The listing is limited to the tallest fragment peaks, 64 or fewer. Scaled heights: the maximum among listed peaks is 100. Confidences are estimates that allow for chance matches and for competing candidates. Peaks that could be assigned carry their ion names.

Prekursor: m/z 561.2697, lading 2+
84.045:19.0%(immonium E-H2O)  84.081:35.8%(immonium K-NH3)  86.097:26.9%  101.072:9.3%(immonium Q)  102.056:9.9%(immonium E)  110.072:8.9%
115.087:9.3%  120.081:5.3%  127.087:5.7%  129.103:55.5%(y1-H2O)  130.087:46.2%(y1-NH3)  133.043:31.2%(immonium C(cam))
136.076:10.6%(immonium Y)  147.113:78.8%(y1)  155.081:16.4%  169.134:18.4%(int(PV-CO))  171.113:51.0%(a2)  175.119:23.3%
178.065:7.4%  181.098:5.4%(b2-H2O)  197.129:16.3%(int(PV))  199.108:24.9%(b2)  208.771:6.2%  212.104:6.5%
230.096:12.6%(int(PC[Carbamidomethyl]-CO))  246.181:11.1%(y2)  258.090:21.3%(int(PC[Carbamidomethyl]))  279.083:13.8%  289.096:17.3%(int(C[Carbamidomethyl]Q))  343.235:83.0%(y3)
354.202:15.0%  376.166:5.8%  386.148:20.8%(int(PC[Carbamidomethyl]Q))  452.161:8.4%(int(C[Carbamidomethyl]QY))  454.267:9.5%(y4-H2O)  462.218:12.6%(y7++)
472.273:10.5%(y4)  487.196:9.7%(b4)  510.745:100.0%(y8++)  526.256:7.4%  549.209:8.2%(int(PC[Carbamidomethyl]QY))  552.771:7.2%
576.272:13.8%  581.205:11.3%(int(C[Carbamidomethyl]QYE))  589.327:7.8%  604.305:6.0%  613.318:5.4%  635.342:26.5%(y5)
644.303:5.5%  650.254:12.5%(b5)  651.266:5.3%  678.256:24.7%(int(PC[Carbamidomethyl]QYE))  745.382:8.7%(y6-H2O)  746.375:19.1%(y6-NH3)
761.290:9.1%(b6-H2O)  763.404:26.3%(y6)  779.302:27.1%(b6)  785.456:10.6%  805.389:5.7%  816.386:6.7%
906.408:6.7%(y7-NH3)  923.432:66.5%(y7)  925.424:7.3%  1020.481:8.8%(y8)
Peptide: TPC[Carbamidomethyl]QYEPVK - very high, 99%
Calculated mass: 1120.5223 Da
Explained intensity: 80%
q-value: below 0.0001
Observed mass: 1120.525 Da
Order taken from the database: none

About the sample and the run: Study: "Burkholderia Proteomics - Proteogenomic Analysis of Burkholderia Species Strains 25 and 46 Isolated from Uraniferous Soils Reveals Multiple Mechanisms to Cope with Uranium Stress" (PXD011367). The sample is from Burkholderia sp. H5.7(2011). Sample details: strain: SRS-46; genome: SAMN08567954; material: cells; treatment: untreated (no uranium); dose: 0 µM uranium; time: 1 day; medium: 4 M medium with 0.04% yeast extract. enzyme=trypsin. Spectra were acquired on Q Exactive.